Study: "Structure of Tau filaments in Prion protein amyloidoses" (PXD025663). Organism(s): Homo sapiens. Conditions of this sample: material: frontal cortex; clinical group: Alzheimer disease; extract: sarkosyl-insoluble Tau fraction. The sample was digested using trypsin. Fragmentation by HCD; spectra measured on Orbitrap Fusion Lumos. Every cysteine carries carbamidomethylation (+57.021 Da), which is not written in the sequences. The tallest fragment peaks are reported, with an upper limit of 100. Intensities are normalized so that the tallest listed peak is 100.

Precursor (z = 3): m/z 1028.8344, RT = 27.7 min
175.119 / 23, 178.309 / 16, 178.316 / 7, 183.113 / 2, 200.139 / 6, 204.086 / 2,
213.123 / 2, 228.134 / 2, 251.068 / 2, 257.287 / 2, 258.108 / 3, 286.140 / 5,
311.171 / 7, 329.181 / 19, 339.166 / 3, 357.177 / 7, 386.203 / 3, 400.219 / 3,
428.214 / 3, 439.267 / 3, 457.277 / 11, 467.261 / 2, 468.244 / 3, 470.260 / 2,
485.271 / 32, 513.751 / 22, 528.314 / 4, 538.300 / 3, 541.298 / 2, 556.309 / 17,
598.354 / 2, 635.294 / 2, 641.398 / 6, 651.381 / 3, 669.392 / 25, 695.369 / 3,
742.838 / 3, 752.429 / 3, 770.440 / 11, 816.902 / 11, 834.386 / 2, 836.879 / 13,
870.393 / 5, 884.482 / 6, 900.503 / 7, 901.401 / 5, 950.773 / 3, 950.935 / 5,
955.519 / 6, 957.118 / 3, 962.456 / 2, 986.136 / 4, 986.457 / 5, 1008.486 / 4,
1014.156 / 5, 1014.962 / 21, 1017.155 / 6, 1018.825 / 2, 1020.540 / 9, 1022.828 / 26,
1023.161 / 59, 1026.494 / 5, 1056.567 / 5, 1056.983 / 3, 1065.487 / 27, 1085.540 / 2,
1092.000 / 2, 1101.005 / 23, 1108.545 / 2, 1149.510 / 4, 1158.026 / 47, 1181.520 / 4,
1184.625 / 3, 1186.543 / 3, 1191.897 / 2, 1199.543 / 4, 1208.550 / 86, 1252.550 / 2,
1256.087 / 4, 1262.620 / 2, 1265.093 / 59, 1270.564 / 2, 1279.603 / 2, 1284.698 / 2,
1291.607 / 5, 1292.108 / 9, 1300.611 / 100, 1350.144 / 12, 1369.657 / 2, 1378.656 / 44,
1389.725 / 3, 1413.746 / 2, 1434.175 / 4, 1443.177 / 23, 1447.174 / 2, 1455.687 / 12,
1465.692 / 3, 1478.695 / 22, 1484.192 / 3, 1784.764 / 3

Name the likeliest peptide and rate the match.
* KAEGVALTNATGAVESTSQAGDRGSVSSYDR | very strong

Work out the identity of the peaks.
175.119 -> y1; 183.113 -> b2-NH3; 200.139 -> b2; 228.134 -> internal GVA; 258.108 -> internal AEG; 286.140 -> internal EGV; 311.171 -> b3-H2O; 329.181 -> b3; 357.177 -> internal AEGV; 386.203 -> b4; 400.219 -> internal ALTN; 457.277 -> a5; 467.261 -> b5-H2O; 468.244 -> b5-NH3; 485.271 -> b5; 513.751 -> y9(2+); 528.314 -> a6; 538.300 -> b6-H2O; 556.309 -> b6; 635.294 -> y12(2+); 641.398 -> a7; 651.381 -> b7-H2O; 669.392 -> b7; 742.838 -> y14(2+); 752.429 -> b8-H2O; 770.440 -> b8; 836.879 -> y16(2+); 870.393 -> y8; 884.482 -> b9; 901.401 -> y17(2+); 950.935 -> y18(2+); 955.519 -> b10; 962.456 -> y29(3+); 986.136 -> y30(3+); 986.457 -> y19(2+); 1008.486 -> y9-H2O; 1014.962 -> y20(2+); 1022.828 -> prec-H2O(3+); 1023.161 -> prec-NH3(3+); 1026.494 -> y9; 1056.567 -> b11; 1056.983 -> y21-NH3(2+); 1065.487 -> y21(2+); 1092.000 -> y22-H2O(2+); 1101.005 -> y22(2+); 1149.510 -> y23-NH3(2+); 1158.026 -> y23(2+); 1181.520 -> y11-NH3; 1184.625 -> b13; 1199.543 -> y24-H2O(2+); 1208.550 -> y24(2+); 1252.550 -> y12-NH3; 1256.087 -> y25-H2O(2+); 1265.093 -> y25(2+); 1291.607 -> y26-H2O(2+); 1292.108 -> y26-NH3(2+); 1300.611 -> y26(2+); 1350.144 -> y27(2+); 1369.657 -> y28-H2O(2+); 1378.656 -> y28(2+); 1434.175 -> y29-H2O(2+); 1443.177 -> y29(2+); 1447.174 -> b30-NH3(2+); 1455.687 -> b30(2+); 1478.695 -> y30(2+); 1784.764 -> y17-NH3